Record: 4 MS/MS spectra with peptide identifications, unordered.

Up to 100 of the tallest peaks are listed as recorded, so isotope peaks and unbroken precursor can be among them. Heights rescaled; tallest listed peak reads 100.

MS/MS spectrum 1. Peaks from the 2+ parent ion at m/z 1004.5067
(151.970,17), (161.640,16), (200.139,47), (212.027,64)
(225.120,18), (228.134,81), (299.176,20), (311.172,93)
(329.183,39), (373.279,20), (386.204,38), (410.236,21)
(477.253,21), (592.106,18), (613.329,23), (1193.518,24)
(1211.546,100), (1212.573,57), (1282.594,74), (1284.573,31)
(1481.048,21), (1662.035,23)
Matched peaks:
1211.546	y11
1282.594	y12 +A
228.134	b2 +NI
329.183	b3 +T
613.329	b6 +VNA
311.172	b3-H2O
410.236	b4-H2O
200.139	a2
386.204	internal-TVNA
First choice: NITVNAIAPGFISTDMTDK
Assignment confidence: probable, 90%
Share of listed intensity explained: 60%

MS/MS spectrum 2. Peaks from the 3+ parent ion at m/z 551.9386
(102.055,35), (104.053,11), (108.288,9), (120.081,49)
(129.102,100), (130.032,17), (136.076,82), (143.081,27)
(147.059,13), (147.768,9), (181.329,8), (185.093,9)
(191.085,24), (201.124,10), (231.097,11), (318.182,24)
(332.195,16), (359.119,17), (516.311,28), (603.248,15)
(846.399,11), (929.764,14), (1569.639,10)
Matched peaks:
332.195	y3 +GQK
516.311	y5 +AI
359.119	b3 +DQD
603.248	b5 +MI
129.102	y1-H2O
104.053	imm. M
136.076	imm. Y
First choice: DQDMIC[+71.0371]VYVAIGQK
Assignment confidence: probable, 90%

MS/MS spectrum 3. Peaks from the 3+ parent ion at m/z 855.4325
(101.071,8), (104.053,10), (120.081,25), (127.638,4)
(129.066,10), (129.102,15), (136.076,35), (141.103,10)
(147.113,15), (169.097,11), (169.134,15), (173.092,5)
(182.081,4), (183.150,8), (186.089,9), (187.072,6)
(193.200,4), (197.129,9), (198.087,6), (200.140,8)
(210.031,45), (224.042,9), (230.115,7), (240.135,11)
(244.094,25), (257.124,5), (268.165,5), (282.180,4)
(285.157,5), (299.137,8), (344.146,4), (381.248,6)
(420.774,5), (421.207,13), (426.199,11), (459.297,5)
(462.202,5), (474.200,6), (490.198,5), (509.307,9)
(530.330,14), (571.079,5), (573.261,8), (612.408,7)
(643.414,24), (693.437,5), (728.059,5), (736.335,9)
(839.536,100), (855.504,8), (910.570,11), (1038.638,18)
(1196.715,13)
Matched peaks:
147.113	y1 +K
459.297	y4 +QIA
530.330	y5 +A
643.414	y6 +I
839.536	y8 +PV
910.570	y9 +A
1038.638	y11 +GA
1196.715	y13 +GT
129.066	b2 +GA
244.094	b3 +D
490.198	b5 +M(+15.99)V
736.335	b7 +FV
129.102	y1-H2O
200.140	y2-H2O
426.199	b5-CH4SO
101.071	a2
462.202	a5
141.103	internal-AP-CO
169.097	internal-AP
169.134	internal-PV-CO
173.092	internal-TA
187.072	internal-AD
197.129	internal-PV
230.115	internal-TAG
240.135	internal-AAP
268.165	internal-APV
381.248	internal-APVI
509.307	internal-PVIAQ
104.053	imm. M
120.081	imm. F
First choice: GADM(+15.99)VFVTAGMGGGTGTGAAPVIAQIAK
Assignment confidence: probable, 85%
Share of listed intensity explained: 67%

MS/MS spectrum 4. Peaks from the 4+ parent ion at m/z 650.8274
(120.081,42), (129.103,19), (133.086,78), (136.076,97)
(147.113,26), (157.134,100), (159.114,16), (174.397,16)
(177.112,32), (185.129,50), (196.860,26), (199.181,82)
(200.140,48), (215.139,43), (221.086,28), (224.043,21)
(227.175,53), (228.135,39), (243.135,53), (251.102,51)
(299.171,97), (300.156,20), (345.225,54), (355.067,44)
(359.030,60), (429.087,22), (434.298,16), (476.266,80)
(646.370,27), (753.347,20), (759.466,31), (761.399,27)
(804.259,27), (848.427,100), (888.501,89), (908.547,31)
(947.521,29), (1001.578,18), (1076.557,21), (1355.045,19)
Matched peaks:
345.225	y3 +VAR
476.266	y4 +M
646.370	y6 +GL
761.399	y7 +D
848.427	y8 +S
1076.557	y10 +EV
243.135	b2 +IE
753.347	b7-NH3
215.139	a2
300.156	internal-IDA
First choice: IENQEGVDNIDAILEVSDGLMVAR
Assignment confidence: probable, 90%
Share of listed intensity explained: 25%

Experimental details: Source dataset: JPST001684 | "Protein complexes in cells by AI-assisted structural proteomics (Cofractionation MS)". Species sampled: Bacillus subtilis subsp. subtilis str. 168. Protein digestion was performed with trypsin. Acquired on Q Exactive.